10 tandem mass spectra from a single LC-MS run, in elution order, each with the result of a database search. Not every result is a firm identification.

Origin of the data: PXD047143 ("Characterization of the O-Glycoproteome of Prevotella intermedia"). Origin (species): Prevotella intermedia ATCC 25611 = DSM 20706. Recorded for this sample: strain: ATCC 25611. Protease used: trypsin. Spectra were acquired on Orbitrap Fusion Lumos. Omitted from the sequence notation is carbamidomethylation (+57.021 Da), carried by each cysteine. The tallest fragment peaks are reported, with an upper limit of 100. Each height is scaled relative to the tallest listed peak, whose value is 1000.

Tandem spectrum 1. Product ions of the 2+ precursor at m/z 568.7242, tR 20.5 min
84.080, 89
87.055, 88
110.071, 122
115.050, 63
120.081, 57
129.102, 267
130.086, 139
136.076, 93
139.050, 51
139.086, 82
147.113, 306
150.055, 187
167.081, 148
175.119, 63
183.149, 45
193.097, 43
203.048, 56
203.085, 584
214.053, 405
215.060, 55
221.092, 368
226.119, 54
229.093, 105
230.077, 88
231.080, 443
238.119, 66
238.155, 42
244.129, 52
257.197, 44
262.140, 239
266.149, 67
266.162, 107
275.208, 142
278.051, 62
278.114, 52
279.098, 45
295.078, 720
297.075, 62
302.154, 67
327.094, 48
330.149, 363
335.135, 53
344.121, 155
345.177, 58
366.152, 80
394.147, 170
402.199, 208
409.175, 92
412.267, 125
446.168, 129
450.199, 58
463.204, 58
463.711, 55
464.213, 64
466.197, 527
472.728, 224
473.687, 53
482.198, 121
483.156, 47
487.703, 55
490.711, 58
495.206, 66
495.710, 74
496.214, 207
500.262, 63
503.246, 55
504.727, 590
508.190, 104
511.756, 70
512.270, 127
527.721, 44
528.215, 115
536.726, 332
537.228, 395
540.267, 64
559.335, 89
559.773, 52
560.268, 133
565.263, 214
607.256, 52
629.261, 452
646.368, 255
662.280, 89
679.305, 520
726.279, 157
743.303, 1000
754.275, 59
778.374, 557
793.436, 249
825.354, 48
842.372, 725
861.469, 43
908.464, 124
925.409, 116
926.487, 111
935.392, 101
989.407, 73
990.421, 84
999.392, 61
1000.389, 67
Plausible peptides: {"MM[Dioxidation]VNYGM[Oxidation]DK": "more likely than not", "M[Dioxidation]MVNYGM[Oxidation]DK": "less likely"}
The doubt is over which residue is modified.
Measured neutral mass: 1135.434 Da
Marked peaks for the first candidate:
147.113,y1+
262.140,y2+
409.175,y3+
466.197,y4+
629.261,y5+
743.303,y6+
842.372,y7+
295.078,b2+
394.147,b3+
508.190,b4+
129.102,y1-H2O+
130.086,y1-NH3+
244.129,y2-H2O+
345.177,y3-CH4SO+
402.199,y4-CH4SO+
565.263,y5-CH4SO+
679.305,y6-CH4SO+
726.279,y6-NH3+
778.374,y7-CH4SO+
366.152,a3+
536.726,p-CH4SO++
335.135,int(NYG)
483.156,int(YGM[Oxidation]D)
84.080,K-NH3 immonium
87.055,N immonium
136.076,Y immonium
537.228,p-CH4SO++ isotope

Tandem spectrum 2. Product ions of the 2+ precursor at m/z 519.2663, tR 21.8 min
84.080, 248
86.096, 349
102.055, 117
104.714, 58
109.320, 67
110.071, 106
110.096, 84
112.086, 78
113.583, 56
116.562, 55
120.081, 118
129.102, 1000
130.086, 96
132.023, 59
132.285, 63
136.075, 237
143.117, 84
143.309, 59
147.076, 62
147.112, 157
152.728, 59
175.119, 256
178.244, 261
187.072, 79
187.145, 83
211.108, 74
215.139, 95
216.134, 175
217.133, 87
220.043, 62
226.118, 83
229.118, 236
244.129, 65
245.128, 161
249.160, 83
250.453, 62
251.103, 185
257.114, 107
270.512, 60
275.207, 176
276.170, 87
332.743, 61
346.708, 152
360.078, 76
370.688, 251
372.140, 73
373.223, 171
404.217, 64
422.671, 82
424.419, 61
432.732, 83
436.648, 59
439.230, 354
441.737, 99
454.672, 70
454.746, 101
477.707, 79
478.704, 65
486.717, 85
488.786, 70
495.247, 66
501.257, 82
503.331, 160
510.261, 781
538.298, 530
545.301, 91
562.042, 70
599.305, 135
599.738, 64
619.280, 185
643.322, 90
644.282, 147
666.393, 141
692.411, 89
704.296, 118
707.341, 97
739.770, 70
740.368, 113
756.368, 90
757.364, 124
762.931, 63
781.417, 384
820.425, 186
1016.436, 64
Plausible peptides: {"[Delta:H(2)C(2)]-ETDKVYTR": "more likely than not"}
Measured neutral mass: 1036.518 Da
Marked peaks:
175.119,y1+
276.170,y2+
439.230,y3+
538.298,y4+
666.393,y5+
781.417,y6+
441.737,y7++
257.114,b2+
372.140,b3+
599.305,b5+
432.732,y7-H2O++
229.118,a2+
510.261,p-H2O++
84.080,K-NH3 immonium
102.055,E immonium
112.086,R-NH3 immonium
136.075,Y immonium

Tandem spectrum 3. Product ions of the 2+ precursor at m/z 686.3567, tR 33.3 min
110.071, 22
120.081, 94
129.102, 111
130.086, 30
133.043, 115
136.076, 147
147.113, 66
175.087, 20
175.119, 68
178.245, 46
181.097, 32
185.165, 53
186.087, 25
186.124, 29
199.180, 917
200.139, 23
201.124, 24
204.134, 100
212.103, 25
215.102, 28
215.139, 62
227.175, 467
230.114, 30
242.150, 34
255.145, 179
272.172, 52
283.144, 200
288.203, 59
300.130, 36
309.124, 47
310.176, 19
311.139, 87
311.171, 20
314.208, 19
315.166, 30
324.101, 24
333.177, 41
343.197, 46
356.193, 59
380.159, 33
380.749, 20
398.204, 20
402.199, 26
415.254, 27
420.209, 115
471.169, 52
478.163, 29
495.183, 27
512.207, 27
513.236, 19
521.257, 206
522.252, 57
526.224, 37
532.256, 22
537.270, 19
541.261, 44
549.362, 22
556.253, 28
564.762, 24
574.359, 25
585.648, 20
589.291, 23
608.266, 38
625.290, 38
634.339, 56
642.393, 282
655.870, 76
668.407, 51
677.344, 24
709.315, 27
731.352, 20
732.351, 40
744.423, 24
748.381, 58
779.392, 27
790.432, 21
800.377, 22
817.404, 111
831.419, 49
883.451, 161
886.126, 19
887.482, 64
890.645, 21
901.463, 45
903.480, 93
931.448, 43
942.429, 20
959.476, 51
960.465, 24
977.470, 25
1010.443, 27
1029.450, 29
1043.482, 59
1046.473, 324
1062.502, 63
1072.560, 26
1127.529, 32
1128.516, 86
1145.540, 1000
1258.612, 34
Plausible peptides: {"LIVDNS[Dehydrated]NITSEGK": "highly likely"}
Modified residues: dehydration on S6; Measured neutral mass: 1370.699 Da; Residues whose order the peaks leave open: none
Marked peaks:
147.113,y1+
204.134,y2+
333.177,y3+
420.209,y4+
521.257,y5+
634.339,y6+
748.381,y7+
817.404,y8+
931.448,y9+
1046.473,y10+
1145.540,y11+
227.175,b2+
129.102,y1-H2O+
130.086,y1-NH3+
186.124,y2-H2O+
315.166,y3-H2O+
402.199,y4-H2O+
731.352,y7-NH3+
800.377,y8-NH3+
1029.450,y10-NH3+
1127.529,y11-H2O+
1128.516,y11-NH3+
564.762,y11-NH3++
199.180,a2+
215.102,int(VD)
215.139,int(IT)
398.204,int(S[Dehydrated]NIT)

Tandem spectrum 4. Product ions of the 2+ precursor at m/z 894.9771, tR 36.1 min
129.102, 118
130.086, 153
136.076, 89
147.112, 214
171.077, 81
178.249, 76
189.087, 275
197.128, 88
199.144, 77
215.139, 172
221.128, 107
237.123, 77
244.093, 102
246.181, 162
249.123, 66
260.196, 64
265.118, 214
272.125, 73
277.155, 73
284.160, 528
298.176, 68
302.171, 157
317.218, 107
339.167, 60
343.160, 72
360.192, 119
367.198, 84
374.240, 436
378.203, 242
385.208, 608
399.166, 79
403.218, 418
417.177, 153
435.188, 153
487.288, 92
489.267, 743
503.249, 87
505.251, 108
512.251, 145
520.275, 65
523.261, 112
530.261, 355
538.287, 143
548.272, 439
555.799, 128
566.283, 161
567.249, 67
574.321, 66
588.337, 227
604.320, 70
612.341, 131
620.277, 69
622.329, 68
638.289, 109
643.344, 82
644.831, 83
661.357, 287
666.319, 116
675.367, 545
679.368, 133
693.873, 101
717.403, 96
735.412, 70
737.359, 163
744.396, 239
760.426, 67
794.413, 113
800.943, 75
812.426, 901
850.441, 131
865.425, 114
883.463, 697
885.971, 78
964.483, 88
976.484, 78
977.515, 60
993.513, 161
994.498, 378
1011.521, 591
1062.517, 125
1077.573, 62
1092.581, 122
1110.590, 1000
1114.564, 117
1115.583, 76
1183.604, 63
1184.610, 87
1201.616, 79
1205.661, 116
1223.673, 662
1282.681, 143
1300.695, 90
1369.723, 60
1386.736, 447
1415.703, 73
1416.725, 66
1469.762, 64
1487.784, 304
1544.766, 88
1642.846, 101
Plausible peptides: {"STITYLVQAHSVN[Deamidated]GAVK": "almost certain"}
Modified residues: deamidation on N13; Measured neutral mass: 1787.940 Da; Residues whose order the peaks leave open: S1-T2
Marked peaks:
147.112,y1+
246.181,y2+
317.218,y3+
374.240,y4+
489.267,y5+
588.337,y6+
675.367,y7+
812.426,y8+
883.463,y9+
1011.521,y10+
1110.590,y11+
555.799,y11++
1223.673,y12+
612.341,y12++
1386.736,y13+
693.873,y13++
1487.784,y14+
744.396,y14++
800.943,y15++
189.087,b2+
302.171,b3+
403.218,b4+
566.283,b5+
679.368,b6+
1201.616,b11+
1300.695,b12+
1642.846,b16+
129.102,y1-H2O+
130.086,y1-NH3+
794.413,y8-H2O+
993.513,y10-H2O+
994.498,y10-NH3+
1092.581,y11-H2O+
1205.661,y12-H2O+
1369.723,y13-NH3+
1469.762,y14-H2O+
171.077,b2-H2O+
284.160,b3-H2O+
385.208,b4-H2O+
548.272,b5-H2O+
661.357,b6-H2O+
760.426,b7-H2O+
1183.604,b11-H2O+
1282.681,b12-H2O+
538.287,a5+
885.971,p-H2O++
197.128,int(TI-H2O)
215.139,int(TI)
237.123,int(TY-CO)
244.093,int(N[Deamidated]GA)
265.118,int(TY)
272.125,int(VN[Deamidated]G)
277.155,int(YL)
343.160,int(VN[Deamidated]GA)
360.192,int(ITY-H2O)
378.203,int(ITY)
136.076,Y immonium
1184.610,b11-H2O+ isotope

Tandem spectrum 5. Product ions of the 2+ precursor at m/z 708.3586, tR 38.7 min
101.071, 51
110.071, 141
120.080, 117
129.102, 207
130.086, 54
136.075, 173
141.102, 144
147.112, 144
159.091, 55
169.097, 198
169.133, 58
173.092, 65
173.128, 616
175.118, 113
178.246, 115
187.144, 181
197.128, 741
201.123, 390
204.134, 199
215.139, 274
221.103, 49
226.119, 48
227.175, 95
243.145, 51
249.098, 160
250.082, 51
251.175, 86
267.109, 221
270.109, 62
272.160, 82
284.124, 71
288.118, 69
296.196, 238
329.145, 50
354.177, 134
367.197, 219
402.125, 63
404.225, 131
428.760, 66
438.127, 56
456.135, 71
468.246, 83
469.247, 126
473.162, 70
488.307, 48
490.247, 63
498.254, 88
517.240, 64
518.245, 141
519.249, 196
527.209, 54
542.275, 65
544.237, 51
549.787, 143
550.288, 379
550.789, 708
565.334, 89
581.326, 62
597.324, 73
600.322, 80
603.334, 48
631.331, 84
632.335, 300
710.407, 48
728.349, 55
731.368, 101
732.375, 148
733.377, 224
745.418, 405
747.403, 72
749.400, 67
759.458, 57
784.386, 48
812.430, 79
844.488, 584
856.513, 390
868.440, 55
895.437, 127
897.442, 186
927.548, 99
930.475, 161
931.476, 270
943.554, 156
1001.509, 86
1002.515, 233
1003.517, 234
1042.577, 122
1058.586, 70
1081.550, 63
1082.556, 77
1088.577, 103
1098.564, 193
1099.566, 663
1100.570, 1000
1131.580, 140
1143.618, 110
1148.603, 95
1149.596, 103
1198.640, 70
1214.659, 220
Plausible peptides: {"AN[Deamidated]GNDVVIIDTAGR": "highly likely"}
Modified residues: deamidation on N2; Measured neutral mass: 1414.703 Da; Residues whose order the peaks leave open: A1-N4, T11-G13
Marked peaks:
175.118,y1+
404.225,y4+
519.249,y5+
632.335,y6+
745.418,y7+
844.488,y8+
943.554,y9+
1058.586,y10+
473.162,b5+
784.386,b8+
456.135,b5-NH3+

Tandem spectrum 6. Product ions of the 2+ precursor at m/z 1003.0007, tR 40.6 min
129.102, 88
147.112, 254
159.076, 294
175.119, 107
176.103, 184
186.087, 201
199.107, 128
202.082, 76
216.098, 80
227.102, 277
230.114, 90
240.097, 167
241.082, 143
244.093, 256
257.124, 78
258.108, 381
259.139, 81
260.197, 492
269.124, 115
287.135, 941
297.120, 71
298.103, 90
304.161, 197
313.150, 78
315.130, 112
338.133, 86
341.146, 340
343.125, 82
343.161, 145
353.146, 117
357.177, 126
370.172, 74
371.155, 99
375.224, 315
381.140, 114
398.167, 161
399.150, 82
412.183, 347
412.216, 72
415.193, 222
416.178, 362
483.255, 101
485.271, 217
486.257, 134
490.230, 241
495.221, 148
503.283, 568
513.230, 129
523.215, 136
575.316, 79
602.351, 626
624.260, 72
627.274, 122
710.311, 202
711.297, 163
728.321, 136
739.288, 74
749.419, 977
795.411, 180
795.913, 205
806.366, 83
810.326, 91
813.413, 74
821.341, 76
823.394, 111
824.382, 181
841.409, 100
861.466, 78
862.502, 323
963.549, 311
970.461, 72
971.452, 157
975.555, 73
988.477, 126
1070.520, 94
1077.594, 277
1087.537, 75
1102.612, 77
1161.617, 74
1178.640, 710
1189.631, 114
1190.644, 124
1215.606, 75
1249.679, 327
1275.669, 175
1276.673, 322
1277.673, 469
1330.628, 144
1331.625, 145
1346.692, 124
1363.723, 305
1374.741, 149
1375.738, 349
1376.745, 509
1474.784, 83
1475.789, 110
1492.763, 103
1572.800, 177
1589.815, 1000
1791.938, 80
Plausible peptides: {"TGQQ[Deamidated]PENATNTIFVQDIK": "almost certain"}
Modified residues: deamidation on Q4; Measured neutral mass: 2003.987 Da; Residues whose order the peaks leave open: T1-G2
Marked peaks:
147.112,y1+
260.197,y2+
375.224,y3+
503.283,y4+
602.351,y5+
749.419,y6+
862.502,y7+
963.549,y8+
1077.594,y9+
1178.640,y10+
1249.679,y11+
1363.723,y12+
1492.763,y13+
1589.815,y14+
795.411,y14++
159.076,b2+
287.135,b3+
416.178,b4+
513.230,b5+
129.102,y1-H2O+
485.271,y4-H2O+
486.257,y4-NH3+
1161.617,y10-NH3+
1346.692,y12-NH3+
1572.800,y14-NH3+
269.124,b3-H2O+
398.167,b4-H2O+
399.150,b4-NH3+
495.221,b5-H2O+
624.260,b6-H2O+
739.288,b7-NH3+
810.326,b8-NH3+
259.139,a3+
186.087,int(GQ)
199.107,int(Q[Deamidated]P-CO)
216.098,int(TN)
227.102,int(Q[Deamidated]P)
230.114,int(QQ[Deamidated]-CO)
244.093,int(EN)
258.108,int(QQ[Deamidated])
315.130,int(GQQ[Deamidated])
341.146,int(PEN)
343.161,int(VQD)
357.177,int(QDI)
412.183,int(GQQ[Deamidated]P)
490.230,int(FVQD)
627.274,int(PENATN)
795.913,y14++ isotope

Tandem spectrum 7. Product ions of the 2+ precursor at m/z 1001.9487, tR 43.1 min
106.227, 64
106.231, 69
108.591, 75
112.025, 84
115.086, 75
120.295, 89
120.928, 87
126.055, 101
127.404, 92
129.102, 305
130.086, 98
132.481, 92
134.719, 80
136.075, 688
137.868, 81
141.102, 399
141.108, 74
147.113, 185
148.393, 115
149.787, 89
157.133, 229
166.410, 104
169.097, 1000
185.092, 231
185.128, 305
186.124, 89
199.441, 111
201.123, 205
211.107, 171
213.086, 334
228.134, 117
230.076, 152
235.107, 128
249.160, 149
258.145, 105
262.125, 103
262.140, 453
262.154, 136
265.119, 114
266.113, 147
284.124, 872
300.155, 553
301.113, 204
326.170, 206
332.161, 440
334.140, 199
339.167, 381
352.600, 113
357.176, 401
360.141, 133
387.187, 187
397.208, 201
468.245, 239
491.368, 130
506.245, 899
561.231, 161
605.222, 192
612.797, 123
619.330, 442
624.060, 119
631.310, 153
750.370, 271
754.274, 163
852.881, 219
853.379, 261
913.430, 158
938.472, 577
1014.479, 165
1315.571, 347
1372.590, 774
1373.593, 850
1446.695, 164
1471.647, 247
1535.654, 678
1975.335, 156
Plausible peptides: {"LADPAYGGDETYMITE[Methyl]DK": "highly likely"}
Modified residues: methylation on E16; Measured neutral mass: 2001.883 Da; Residues whose order the peaks leave open: L1-A2, G8-E10, T15-E16
Marked peaks:
147.113,y1+
262.140,y2+
506.245,y4+
619.330,y5+
750.370,y6+
913.430,y7+
1014.479,y8+
1315.571,y11+
1372.590,y12+
1535.654,y13+
185.128,b2+
300.155,b3+
397.208,b4+
468.245,b5+
631.310,b6+
129.102,y1-H2O+
130.086,y1-NH3+
387.187,y3-H2O+
157.133,a2+
230.076,int(GGD)
284.124,int(ADP)
332.161,int(PAY)
360.141,int(TE[Methyl]D)
561.231,int(PAYGGD)
136.075,Y immonium
1373.593,y12+ isotope

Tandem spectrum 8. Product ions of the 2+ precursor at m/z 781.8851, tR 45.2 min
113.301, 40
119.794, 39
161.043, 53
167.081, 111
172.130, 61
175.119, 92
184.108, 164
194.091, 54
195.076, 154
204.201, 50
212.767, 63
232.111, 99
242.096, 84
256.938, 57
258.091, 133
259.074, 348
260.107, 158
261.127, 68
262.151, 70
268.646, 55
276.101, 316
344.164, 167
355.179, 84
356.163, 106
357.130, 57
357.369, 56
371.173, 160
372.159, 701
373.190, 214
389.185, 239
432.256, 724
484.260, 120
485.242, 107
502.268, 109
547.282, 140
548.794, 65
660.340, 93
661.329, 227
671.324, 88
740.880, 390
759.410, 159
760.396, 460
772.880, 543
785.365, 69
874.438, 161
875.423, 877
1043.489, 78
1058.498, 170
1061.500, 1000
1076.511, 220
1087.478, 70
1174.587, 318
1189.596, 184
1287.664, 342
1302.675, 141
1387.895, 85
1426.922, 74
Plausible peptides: {"QM[Oxidation]LLWDVNN[Deamidated]GISR": "almost certain"}
Modified residues: oxidation on M2 and deamidation on N9; Measured neutral mass: 1561.756 Da; Residues whose order the peaks leave open: Q1-M2, G10-I11
Marked peaks:
175.119,y1+
262.151,y2+
432.256,y4+
547.282,y5+
661.329,y6+
760.396,y7+
875.423,y8+
1061.500,y9+
1174.587,y10+
1287.664,y11+
276.101,b2+
389.185,b3+
502.268,b4+
1043.489,y9-H2O+
258.091,b2-H2O+
259.074,b2-NH3+
371.173,b3-H2O+
372.159,b3-NH3+
484.260,b4-H2O+
485.242,b4-NH3+
671.324,b5-NH3+
785.365,b6-H2O+
772.880,p-H2O++
261.127,int(M[Oxidation]L)

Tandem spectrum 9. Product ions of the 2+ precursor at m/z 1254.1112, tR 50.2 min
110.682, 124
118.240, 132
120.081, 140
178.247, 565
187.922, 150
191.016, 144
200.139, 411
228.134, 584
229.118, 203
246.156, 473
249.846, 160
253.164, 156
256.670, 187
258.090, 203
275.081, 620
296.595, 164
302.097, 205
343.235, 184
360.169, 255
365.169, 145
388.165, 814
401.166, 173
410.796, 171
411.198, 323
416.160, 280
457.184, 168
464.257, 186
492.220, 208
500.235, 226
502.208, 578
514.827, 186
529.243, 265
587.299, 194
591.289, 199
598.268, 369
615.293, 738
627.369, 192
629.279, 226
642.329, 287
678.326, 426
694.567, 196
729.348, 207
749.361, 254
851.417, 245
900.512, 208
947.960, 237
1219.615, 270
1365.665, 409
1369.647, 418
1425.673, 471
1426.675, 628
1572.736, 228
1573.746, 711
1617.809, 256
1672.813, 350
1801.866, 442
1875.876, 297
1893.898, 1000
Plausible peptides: {"DKSVYLEVFGPSN[Deamidated]YIGVNYDAR": "less likely", "DKSVYLEVFGPSNYIGVN[Deamidated]YDAR": "less likely"}
The doubt is over which residue is modified.
Measured neutral mass: 2506.208 Da
Marked peaks for the first candidate:
246.156,y2+
1369.647,y12+
1426.675,y13+
1573.746,y14+
1672.813,y15+
1801.866,y16+
120.081,F immonium

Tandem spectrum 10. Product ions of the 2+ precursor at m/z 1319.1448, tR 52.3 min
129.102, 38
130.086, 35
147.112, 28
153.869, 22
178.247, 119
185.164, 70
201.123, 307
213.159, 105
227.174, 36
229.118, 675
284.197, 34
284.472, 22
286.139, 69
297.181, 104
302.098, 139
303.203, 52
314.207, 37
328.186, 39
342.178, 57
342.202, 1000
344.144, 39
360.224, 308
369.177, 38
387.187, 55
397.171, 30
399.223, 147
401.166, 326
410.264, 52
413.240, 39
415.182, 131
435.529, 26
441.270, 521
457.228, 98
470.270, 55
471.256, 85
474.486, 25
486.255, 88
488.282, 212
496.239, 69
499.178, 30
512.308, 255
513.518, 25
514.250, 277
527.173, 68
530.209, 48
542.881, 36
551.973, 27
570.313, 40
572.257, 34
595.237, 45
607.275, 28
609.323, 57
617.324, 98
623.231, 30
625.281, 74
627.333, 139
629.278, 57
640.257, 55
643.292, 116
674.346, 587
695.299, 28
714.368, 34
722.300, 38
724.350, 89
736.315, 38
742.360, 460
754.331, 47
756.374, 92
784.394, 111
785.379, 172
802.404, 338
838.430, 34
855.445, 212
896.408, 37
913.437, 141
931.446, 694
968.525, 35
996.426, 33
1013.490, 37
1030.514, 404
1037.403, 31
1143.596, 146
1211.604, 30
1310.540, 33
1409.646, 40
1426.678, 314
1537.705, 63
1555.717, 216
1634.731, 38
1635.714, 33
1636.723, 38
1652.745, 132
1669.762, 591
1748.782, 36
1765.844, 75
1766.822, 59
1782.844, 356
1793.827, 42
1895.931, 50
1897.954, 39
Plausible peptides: {"DIIVADDIINEN[Ammonia-loss]GEIVEQGEQGGVK": "more likely than not"}
Measured neutral mass: 2636.275 Da
Marked peaks:
147.112,y1+
303.203,y3+
360.224,y4+
488.282,y5+
617.324,y6+
674.346,y7+
802.404,y8+
931.446,y9+
1030.514,y10+
1143.596,y11+
1426.678,y14+
1555.717,y15+
1669.762,y16+
1782.844,y17+
1895.931,y18+
229.118,b2+
342.202,b3+
441.270,b4+
512.308,b5+
627.333,b6+
742.360,b7+
855.445,b8+
968.525,b9+
1211.604,b11+
129.102,y1-H2O+
130.086,y1-NH3+
471.256,y5-NH3+
784.394,y8-H2O+
785.379,y8-NH3+
913.437,y9-H2O+
1013.490,y10-NH3+
1409.646,y14-NH3+
1537.705,y15-H2O+
1652.745,y16-NH3+
609.323,b6-H2O+
724.350,b7-H2O+
201.123,a2+
314.207,a3+
714.368,a7+
185.164,int(IV-CO)
213.159,int(IV)
227.174,int(II)
284.197,int(IVA)
286.139,int(VAD)
302.098,int(ADD)
342.178,int(QGGV)
344.144,int(DDI)
397.171,int(N[Ammonia-loss]GEI)
399.223,int(IVAD)
401.166,int(VADD)
415.182,int(ADDI)
457.228,int(DDII)